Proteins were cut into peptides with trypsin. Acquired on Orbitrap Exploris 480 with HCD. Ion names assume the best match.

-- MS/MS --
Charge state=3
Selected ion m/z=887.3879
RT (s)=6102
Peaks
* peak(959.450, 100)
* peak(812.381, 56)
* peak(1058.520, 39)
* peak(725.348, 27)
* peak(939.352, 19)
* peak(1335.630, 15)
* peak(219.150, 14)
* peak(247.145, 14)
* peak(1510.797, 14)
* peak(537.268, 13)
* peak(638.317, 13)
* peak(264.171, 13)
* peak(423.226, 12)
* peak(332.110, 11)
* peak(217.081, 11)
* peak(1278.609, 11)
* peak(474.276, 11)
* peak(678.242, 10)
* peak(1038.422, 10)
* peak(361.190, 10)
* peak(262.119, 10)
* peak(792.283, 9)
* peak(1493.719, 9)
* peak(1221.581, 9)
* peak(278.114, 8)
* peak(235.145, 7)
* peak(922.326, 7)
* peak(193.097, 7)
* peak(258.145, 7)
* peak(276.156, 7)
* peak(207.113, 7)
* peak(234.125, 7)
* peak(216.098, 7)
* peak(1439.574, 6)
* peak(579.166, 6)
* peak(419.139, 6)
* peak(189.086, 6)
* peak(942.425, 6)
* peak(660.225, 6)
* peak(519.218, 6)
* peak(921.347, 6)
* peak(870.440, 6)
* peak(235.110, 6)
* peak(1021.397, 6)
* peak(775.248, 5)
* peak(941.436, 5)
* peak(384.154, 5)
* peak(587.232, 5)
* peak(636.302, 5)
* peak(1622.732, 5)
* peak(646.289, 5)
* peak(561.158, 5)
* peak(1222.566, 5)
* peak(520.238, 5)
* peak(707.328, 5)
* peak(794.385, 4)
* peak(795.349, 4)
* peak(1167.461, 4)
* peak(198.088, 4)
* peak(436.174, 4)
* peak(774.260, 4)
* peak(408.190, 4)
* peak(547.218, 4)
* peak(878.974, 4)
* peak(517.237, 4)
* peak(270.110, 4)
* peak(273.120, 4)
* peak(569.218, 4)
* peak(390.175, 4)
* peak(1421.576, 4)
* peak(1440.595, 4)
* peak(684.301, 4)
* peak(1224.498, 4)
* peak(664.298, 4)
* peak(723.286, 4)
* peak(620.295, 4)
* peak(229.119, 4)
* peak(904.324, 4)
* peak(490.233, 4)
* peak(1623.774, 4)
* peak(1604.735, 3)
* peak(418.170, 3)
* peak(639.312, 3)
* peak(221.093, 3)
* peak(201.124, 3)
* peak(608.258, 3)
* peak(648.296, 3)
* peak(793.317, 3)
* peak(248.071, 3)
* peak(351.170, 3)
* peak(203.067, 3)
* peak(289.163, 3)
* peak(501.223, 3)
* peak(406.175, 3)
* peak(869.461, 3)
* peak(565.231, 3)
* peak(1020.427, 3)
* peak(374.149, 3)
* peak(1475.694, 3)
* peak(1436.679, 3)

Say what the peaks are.
276.156 [y2+], 423.226 [y3+], 537.268 [y4+], 638.317 [y5+], 725.348 [y6+], 812.381 [y7+], 959.450 [y8+], 1058.520 [y9+], 1221.581 [y10+], 1278.609 [y11+], 1335.630 [y12+], 1436.679 [y13+], 1622.732 [y15+], 217.081 [b2+], 332.110 [b3+], 419.139 [b4+], 579.166 [b5+], 678.242 [b6+], 792.283 [b7+], 939.352 [b8+], 1038.422 [b9+], 1167.461 [b10+], 1224.498 [b11+], 1439.574 [b14+], 258.145 [y2-H2O+], 520.238 [y4-NH3+], 707.328 [y6-H2O+], 795.349 [y7-NH3+], 941.436 [y8-H2O+], 942.425 [y8-NH3+], 1475.694 [y14-H2O+], 1604.735 [y15-H2O+], 561.158 [b5-H2O+], 660.225 [b6-H2O+], 775.248 [b7-NH3+], 921.347 [b8-H2O+], 922.326 [b8-NH3+], 1021.397 [b9-NH3+], 1421.576 [b14-H2O+], 189.086 [a2+], 193.097 [GY-CO internal], 198.088 [TN-H2O internal], 201.124 [VE-CO internal], 203.067 [DS internal], 207.113 [FS-CO internal], 216.098 [TN internal], 219.150 [FV-CO internal], 221.093 [GY internal], 229.119 [VE internal], 234.125 [NF-CO internal], 235.110 [FS internal], 247.145 [FV internal], 248.071 [SC(+57.02) internal], 262.119 [NF internal], 273.120 [GTGG internal], 278.114 [GGY internal], 361.190 [VNF internal], 374.149 [C(+57.02)VN internal], 490.233 [NFVE internal]

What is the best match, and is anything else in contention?
1. TDDSC(+57.02)VNFVEGTGGYVFSSTNFEK (0.99)

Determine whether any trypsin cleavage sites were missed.
It has none.

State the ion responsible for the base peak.
The signal at m/z 959.450 corresponds to y8+, namely the last 8 residues (FSSTNFEK), charge 1+.

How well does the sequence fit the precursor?
The expected m/z is 887.3868, making the error +1.3 ppm.

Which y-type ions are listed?
y2, y3, y4, y5, y6, y7, y8, y9, y10, y11, y12, y13 and y15.